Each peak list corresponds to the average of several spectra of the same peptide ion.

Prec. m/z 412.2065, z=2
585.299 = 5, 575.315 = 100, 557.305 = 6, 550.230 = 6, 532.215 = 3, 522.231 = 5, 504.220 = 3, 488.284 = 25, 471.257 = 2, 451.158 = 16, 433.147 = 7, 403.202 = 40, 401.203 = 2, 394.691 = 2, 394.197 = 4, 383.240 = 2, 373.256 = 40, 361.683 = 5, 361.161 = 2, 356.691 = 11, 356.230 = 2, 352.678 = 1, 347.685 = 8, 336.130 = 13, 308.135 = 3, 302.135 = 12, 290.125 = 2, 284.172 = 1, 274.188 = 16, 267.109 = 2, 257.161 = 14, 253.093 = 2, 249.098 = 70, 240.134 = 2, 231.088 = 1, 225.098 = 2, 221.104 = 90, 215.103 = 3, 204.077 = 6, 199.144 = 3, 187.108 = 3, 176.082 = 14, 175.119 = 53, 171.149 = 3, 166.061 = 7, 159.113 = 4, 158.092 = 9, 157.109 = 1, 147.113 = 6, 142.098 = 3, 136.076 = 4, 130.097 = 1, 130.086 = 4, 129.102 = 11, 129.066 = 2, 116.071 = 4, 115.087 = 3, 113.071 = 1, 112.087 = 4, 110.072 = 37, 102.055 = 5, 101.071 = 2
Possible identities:
- Q(-17.03)HSDVVR	secure
Calculated monoisotopic mass: 822.3984 Da | Protein match: Ketol-acid reductoisomerase (NADP(+)) (ilvC, P05793) | Residues: 110-116
Assignments: 575.315 [y5] | 221.104 [a2] | 249.098 [b2] | 175.119 [y1] | 403.202 [prec-18^2+] | 373.256 [y3] | 110.072 [imm H] | 488.284 [y4] | 451.158 [b4] | 274.188 [y2] | 257.161 [y2-17] | 336.130 [b3] | 302.135 [internal SDV] | 356.691 [y6^2+] | 158.092 [y1-17] | 347.685 [y6-18^2+] | 433.147 [b4-18] | 557.305 [y5-18] | 550.230 [b5] | 522.231 [a5] | 112.087 [imm R-17] | 308.135 [a3] | 187.108 [internal DV-28] | 532.215 [b5-18] | 199.144 [internal VV] | 171.149 [internal VV-28] | 215.103 [internal DV] | 356.230 [y3-17] | 471.257 [y4-17] | 225.098 [internal HS] | 401.203 [internal SDVV] | 157.109 [y1-18] | 231.088 [b2-18]

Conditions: Taxonomy: Escherichia coli. Fragmentation was done with HCD.